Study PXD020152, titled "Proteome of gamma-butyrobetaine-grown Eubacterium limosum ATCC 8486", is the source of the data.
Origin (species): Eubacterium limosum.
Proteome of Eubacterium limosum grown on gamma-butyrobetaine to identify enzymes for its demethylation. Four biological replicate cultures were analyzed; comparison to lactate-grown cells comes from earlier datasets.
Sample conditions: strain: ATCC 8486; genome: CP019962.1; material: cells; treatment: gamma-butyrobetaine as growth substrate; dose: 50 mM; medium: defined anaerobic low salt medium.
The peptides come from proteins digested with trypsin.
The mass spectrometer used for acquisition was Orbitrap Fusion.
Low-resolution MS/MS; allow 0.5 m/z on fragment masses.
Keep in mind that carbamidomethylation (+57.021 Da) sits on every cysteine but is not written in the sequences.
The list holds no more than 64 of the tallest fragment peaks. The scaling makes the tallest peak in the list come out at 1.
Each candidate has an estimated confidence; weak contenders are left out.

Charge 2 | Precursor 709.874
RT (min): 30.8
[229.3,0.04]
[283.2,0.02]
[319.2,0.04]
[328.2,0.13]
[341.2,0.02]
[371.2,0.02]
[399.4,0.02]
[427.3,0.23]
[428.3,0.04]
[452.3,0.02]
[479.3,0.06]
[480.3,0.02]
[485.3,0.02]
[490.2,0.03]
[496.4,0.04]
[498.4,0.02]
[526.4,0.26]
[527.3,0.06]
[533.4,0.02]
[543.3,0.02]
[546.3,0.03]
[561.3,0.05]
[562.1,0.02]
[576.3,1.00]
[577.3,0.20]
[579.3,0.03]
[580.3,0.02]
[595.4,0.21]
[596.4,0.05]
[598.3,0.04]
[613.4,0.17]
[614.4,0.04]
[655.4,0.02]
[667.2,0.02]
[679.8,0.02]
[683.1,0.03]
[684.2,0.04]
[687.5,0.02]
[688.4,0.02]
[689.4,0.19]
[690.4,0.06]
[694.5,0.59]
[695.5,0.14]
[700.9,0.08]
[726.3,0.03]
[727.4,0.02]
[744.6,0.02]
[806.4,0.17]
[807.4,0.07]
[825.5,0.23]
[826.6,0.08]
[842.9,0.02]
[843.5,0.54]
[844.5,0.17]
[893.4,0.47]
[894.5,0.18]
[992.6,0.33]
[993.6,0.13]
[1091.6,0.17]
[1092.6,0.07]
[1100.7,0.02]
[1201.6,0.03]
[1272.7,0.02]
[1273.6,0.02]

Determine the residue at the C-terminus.
It is lysine (K).

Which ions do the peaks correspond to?
y3 +TAK = 319.2 | y4 +C = 479.3 | y5 +P = 576.3 | y7 +VM = 806.4 | y8 +S = 893.4 | y9 +V = 992.6 | y10 +V = 1091.6 | y10++ = 546.3 | b2 +DL = 229.3 | b3 +V = 328.2 | b4 +V = 427.3 | b5 +V = 526.4 | b6 +S = 613.4 | b8 +VM = 843.5 | b10 +PC = 1100.7 | b11 +T = 1201.6 | b12 +A = 1272.7 | y6-H2O = 689.4 | b6-H2O = 595.4 | b7-H2O = 694.5 | b8-H2O = 825.5 | a5 = 498.4 | prec-H2O++ = 700.9 | b4 13C = 428.3 | y4 13C = 480.3 | b5 13C = 527.3 | y5 13C = 577.3 | b6-H2O 13C = 596.4 | b6 13C = 614.4 | b7-H2O 13C = 695.5 | y7 13C = 807.4 | b8-H2O 13C = 826.6 | b8 13C = 844.5 | y8 13C = 894.5 | y9 13C = 993.6 | y10 13C = 1092.6

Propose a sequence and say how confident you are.
DLVVVSVMPCTAK, 99%

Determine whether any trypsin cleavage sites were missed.
Missed cleavages: none.

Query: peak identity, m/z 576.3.
m/z 576.3 corresponds to y5, i.e. the last 5 residues (PCTAK), charge 1+.

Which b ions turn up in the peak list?
b2, b3, b4, b5, b6, b8, b10, b11 and b12.